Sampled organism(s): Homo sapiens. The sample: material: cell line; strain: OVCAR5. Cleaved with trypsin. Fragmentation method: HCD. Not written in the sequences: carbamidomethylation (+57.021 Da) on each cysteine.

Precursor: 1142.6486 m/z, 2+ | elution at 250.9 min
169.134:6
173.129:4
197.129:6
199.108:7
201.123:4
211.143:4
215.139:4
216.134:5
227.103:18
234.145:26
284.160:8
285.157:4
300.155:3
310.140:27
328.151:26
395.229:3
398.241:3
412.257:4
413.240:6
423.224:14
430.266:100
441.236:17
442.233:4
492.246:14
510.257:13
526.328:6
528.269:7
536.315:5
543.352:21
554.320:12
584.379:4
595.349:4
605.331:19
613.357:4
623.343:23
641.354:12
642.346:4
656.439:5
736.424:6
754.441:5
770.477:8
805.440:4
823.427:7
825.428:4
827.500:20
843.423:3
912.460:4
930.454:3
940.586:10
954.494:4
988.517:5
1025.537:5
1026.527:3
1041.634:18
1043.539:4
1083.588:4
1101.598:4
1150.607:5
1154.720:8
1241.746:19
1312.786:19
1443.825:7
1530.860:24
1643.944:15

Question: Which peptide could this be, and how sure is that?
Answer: SLPETIISMASLTLGNILPVSK (confidence 99%)

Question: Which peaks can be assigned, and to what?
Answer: internal PV-CO 169.134, a2 173.129, internal PV 197.129, internal PE-CO 199.108, b2 201.123, internal LP 211.143, internal TI 215.139, y2-H2O 216.134, internal PE 227.103, y2 234.145, internal PVS 284.160, internal LGN 285.157, internal PET-H2O 310.140, internal PET 328.151, internal LGNI 398.241, y4-H2O 412.257, y4-NH3 413.240, y4 430.266, internal LPET 441.236, b5-H2O 510.257, y5-NH3 526.328, b5 528.269, y5 543.352, internal PETII 554.320, a6 613.357, b6-H2O 623.343, b6 641.354, y6 656.439, b7-H2O 736.424, b7 754.441, y7 770.477, y8 827.500, y9 940.586, b9-H2O 954.494, b10-H2O 1025.537, y10 1041.634, b10 1043.539, y11 1154.720, y12 1241.746, y13 1312.786, y14 1443.825, y15 1530.860, y16 1643.944